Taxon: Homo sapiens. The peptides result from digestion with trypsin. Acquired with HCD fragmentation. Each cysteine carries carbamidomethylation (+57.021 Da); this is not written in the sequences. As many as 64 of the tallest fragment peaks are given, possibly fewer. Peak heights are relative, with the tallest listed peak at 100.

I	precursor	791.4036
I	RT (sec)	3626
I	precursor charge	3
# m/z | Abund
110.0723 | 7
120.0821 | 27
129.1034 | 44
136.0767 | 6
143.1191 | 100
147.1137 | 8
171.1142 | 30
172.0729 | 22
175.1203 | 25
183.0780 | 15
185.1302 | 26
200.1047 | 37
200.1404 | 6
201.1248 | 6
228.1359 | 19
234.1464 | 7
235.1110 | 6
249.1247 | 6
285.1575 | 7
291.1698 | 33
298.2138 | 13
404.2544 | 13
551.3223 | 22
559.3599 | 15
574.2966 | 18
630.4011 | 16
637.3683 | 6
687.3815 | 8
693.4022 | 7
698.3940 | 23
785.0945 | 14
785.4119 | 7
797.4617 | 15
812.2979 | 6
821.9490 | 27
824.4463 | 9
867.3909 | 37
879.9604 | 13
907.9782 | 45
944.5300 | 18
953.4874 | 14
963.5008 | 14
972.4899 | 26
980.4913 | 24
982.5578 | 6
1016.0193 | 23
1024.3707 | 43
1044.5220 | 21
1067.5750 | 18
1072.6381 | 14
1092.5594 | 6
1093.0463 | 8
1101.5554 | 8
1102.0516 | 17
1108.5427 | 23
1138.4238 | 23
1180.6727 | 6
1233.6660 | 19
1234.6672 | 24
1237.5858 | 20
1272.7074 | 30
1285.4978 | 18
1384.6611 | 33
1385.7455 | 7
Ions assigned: 120.0821 is imm(F); 129.1034 is y1-H2O; 143.1191 is a2; 147.1137 is y1; 171.1142 is b2; 172.0729 is internal NG; 185.1302 is internal IA; 200.1404 is internal IN-CO; 228.1359 is internal IN; 234.1464 is y2; 285.1575 is b3; 291.1698 is y3; 404.2544 is y4; 551.3223 is y5; 693.4022 is y12++; 698.3940 is y6; 797.4617 is y7; 821.9490 is y15++; 907.9782 is y17++; 944.5300 is y8; 963.5008 is y18-H2O++; 972.4899 is y18++; 1016.0193 is y19++; 1044.5220 is y20++; 1072.6381 is y9; 1093.0463 is y21-NH3++; 1101.5554 is y21++; 1102.0516 is y21++ M+1; 1272.7074 is y11
Best hit: GINGSEGDGAEIAEKFVFFIGSK
P(correct): 99%
Modifications: none
Elemental formula: C107H162N26O35
Calculated monoisotopic mass: 2371.1696 Da
Share of listed intensity explained: 54%
Bond coverage: 17 of 22
Organism: Homo sapiens